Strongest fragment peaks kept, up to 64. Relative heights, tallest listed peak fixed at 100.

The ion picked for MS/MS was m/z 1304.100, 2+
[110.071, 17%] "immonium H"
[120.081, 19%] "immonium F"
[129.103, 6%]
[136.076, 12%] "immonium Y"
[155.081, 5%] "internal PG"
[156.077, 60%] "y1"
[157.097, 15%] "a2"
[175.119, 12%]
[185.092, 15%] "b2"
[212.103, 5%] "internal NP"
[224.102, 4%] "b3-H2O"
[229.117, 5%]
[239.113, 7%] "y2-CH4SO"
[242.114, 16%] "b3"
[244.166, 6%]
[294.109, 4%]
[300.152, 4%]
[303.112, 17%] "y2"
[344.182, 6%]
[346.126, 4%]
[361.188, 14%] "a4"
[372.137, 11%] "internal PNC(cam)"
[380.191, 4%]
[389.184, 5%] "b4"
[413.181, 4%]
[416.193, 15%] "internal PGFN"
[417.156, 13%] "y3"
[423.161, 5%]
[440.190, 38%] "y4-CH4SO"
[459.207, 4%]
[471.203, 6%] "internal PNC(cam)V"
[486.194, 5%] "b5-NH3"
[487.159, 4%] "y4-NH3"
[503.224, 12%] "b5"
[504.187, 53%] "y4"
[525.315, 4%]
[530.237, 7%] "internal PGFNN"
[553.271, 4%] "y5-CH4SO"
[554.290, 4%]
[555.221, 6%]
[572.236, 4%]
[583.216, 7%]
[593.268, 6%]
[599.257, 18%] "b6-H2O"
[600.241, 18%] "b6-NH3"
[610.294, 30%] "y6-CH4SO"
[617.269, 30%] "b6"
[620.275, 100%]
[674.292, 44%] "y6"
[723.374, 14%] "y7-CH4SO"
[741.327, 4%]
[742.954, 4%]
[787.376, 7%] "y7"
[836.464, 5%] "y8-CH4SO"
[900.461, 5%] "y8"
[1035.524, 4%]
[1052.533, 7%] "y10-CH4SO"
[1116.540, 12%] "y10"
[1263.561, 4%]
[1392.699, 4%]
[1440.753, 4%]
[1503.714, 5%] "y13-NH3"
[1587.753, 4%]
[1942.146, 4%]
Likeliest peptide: SPGFNNPNC(cam)VQYLSELLGISNM(ox)H [very high]
PTMs: carbamidomethylation on C9 and oxidation on M22 | Monoisotopic mass: 2606.1894 Da | Cleavages seen: 13 of 22 | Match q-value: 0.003 | Observed mass: 2606.185 Da | Peptide ends: one end was not made by the enzyme

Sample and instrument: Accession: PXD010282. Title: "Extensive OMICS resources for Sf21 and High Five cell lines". Species listed for the study: Spodoptera frugiperda and Trichoplusia ni. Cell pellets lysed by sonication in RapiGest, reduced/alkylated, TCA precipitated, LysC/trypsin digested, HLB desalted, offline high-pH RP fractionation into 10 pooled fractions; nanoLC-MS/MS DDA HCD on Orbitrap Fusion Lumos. Sample conditions: strain: Sf21; material: cells; extract: tryptic peptides, high pH reversed-phase prefractionated; method: MaxQuant Andromeda peak list, HCD FTMS. Cleavage enzyme: trypsin. Peaks come from MaxQuant's processed lists, in which most multiply charged fragments are given as 1+.